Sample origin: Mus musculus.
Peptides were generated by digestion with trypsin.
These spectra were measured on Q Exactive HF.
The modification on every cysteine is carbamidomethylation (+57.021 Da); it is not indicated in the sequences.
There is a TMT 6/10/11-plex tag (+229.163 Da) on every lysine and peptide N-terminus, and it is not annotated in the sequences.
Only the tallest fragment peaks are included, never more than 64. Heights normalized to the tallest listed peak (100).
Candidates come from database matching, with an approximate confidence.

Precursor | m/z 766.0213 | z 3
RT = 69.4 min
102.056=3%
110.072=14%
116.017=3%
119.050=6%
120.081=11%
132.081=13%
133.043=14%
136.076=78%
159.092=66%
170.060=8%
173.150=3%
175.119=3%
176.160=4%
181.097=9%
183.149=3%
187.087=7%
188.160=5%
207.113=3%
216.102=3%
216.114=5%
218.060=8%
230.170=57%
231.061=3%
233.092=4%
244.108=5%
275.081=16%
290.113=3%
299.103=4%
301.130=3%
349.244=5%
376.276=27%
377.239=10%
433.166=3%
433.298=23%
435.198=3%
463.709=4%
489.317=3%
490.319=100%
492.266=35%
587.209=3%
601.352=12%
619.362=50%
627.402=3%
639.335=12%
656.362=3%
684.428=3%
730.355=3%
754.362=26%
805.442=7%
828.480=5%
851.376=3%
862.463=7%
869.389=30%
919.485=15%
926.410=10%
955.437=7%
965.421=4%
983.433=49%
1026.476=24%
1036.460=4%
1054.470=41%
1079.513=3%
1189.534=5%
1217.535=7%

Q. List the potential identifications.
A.
  FDFDDGGAYCGGWEGGK (99%)

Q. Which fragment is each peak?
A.
E immonium	102.056
F immonium	120.081
C(cam) immonium	133.043
Y immonium	136.076
W immonium	159.092
int GW-CO	216.114
int CG	218.060
tag ion	230.170
int DD	231.061
int GW	244.108
int CGG	275.081
int GGW	301.130
a_1	349.244
y_1	376.276
b_1	377.239
y_2	433.298
y_3	490.319
b_2	492.266
y_4-H2O	601.352
y_4	619.362
b_3	639.335
b_4	754.362
y_5	805.442
b_5-H2O	851.376
y_6	862.463
b_5	869.389
y_7	919.485
b_6	926.410
a_7	955.437
b_7-H2O	965.421
b_7	983.433
a_8	1026.476
b_8-H2O	1036.460
b_8	1054.470
y_8	1079.513
a_9	1189.534
b_9	1217.535

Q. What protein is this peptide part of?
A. Junctophilin-2 (Jph2, Q9ET78), residues 6 to 22.